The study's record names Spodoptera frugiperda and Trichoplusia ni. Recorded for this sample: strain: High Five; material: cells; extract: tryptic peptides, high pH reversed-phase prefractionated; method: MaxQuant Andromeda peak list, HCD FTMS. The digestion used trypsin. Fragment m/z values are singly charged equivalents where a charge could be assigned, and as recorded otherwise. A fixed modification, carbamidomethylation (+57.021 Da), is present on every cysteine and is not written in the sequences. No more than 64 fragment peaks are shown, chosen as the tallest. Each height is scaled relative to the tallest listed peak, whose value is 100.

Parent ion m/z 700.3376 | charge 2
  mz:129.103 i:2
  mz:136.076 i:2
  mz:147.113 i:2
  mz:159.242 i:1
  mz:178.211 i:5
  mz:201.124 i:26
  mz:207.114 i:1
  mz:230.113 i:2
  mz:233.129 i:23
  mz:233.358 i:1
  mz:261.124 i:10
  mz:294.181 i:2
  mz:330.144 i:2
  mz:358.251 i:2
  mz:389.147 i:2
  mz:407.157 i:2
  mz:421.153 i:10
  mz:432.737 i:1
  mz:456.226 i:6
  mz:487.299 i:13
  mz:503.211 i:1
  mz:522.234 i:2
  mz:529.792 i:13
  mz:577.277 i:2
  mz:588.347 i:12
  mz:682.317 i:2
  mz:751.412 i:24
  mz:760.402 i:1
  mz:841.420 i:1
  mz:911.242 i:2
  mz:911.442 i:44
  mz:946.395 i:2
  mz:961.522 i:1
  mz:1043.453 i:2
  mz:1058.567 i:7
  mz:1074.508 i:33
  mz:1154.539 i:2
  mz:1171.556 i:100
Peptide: DIPYCYTPSRK - 0.99
Modifications: only the fixed ones | Formula: C62H94N16O19S | Monoisotopic mass: 1398.6602 Da | Precursor error: +0.3 ppm | Measured neutral mass: 1398.661 Da
What each peak is: 147.11 -> y1 +K; 487.30 -> y4 +PSR; 588.35 -> y5 +T; 751.41 -> y6 +Y; 911.44 -> y7 +C; 456.23 -> y7 2+; 1074.51 -> y8 +Y; 1171.56 -> y9 +P; 129.10 -> y1-H2O; 1154.54 -> y9-NH3; 577.28 -> y9-H2O 2+; 201.12 -> a2; 233.13 -> PY-CO internal; 261.12 -> PY internal; 421.15 -> PYC internal; 136.08 -> imm Y